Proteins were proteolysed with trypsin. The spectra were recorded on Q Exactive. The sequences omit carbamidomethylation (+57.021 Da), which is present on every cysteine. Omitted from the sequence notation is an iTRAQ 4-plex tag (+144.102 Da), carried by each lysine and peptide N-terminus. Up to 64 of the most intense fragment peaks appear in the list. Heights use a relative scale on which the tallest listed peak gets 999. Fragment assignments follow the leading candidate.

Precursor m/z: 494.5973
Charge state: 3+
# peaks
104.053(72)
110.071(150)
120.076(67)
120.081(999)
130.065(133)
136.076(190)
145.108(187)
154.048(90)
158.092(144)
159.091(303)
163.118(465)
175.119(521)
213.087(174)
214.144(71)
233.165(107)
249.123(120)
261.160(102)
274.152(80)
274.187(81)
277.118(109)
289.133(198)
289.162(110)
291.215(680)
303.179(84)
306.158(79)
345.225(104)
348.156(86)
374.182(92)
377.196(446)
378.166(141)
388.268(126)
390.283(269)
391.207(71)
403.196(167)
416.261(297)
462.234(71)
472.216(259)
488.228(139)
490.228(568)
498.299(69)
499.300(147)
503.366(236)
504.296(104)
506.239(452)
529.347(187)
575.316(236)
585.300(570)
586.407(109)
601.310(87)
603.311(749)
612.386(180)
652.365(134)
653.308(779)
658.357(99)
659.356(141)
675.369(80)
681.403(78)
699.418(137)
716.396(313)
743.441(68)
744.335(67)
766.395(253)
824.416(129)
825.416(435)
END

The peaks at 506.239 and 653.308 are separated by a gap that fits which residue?
The separation is 147.069, consistent with phenylalanine (F) at residue mass 147.068.

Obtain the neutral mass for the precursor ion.
Take the m/z, subtract 1.00728, multiply what remains by 3, and you get 1480.770 Da.

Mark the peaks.
mz,ion
120.08,immonium F
653.31,y5
603.31,b4
585.30,b4-H2O
490.23,b3
175.12,y1
506.24,y4
377.20,y3
716.40,b5
472.22,b3-H2O
766.40,y6
575.32,a4
289.13,y2-NH3
145.11,tag ion
403.20,b2
158.09,y1-NH3
488.23,y4-H2O
249.12,int FE-CO
277.12,int FE
233.17,int LF-CO
261.16,int LF
348.16,int FEA
274.15,b1
306.16,y2
104.05,immonium M
462.23,a3

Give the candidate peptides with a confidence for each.
EESLLLFEAMR 99%

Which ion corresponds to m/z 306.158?
The annotation at m/z 306.158 is y2, which stands for the last 2 residues (MR), charge 1+.

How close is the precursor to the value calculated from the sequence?
Computed m/z 494.5979, giving -1.1 ppm error.

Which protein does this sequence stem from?
Glutamine--tRNA ligase (Qars1, Q8BML9), residues 381 to 391.